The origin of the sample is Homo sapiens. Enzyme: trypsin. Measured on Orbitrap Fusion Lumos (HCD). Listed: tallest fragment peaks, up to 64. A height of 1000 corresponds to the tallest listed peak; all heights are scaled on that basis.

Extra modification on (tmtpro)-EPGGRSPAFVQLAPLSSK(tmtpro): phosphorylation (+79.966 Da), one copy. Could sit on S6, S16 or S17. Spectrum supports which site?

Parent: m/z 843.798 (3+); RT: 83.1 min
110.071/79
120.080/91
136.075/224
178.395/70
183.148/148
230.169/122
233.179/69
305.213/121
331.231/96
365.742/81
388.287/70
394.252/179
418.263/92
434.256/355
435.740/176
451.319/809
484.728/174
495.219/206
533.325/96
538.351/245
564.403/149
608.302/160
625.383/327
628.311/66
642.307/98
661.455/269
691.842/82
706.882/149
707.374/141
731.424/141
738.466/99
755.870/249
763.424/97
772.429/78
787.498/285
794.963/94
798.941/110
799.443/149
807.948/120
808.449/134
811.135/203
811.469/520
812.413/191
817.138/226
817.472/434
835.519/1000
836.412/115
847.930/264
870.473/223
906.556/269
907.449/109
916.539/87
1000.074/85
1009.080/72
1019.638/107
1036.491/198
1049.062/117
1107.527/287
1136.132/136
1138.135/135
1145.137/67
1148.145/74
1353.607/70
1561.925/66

The site of modification is S6; the peptide is (tmtpro)-EPGGRS(ph)PAFVQLAPLSSK(tmtpro). Ion(s) y3 at 625.383, y5 at 835.519 and y6 at 906.556: match for S6, no match for S16. S6 fits y3 at 625.383, y5 at 835.519 and y6 at 906.556; the alternative, S17, fails to.

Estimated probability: 99%
Interpreted peaks:
F immonium	120.080
whole tag	305.213
y5^2+	418.263
b1	434.256
b6-H3PO4^2+	435.740
y1	451.319
b6^2+	484.728
y2	538.351
y3	625.383
b9^2+	642.307
b10^2+	691.842
b11-H3PO4^2+	706.882
y4	738.466
b11^2+	755.870
b12-H3PO4^2+	763.424
b13-H3PO4^2+	798.941
b13-H3PO4^2+ 13C	799.443
p-H3PO4^3+	811.135
p-H3PO4^3+ 13C	811.469
b12^2+	812.413
y5	835.519
b13^2+	847.930
b6-H3PO4	870.473
y6	906.556
y7	1019.638
y12	1561.925